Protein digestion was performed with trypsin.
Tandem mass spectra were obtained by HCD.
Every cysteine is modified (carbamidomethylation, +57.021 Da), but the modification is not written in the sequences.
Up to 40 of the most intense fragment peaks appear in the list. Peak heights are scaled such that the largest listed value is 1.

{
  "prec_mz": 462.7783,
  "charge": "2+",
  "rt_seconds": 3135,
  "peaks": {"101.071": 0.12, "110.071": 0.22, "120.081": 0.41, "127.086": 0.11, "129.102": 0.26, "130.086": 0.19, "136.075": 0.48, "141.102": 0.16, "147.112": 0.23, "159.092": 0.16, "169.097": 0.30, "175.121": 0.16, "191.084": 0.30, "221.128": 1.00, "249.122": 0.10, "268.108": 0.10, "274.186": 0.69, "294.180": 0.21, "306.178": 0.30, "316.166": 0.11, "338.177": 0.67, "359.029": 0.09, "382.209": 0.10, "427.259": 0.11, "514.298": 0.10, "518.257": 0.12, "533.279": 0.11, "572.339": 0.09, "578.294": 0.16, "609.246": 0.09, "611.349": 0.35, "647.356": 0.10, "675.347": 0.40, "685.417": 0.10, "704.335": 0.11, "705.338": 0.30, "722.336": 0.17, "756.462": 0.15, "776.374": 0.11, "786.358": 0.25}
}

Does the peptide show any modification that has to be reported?
No modifications to list.

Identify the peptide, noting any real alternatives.
APAIINTPK
Estimated confidence: 0.99
Alternatives: none close

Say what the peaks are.
147.112 y1
572.339 y5
685.417 y6
756.462 y7
427.259 y8^2+
169.097 b2
129.102 y1-H2O
130.086 y1-NH3
221.128 y4-H2O^2+
141.102 a2

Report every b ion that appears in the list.
b2.

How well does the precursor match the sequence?
The m/z should be 462.7793 in theory, so the error is -2.1 ppm.

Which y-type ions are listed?
y1, y5, y6, y7 and y8.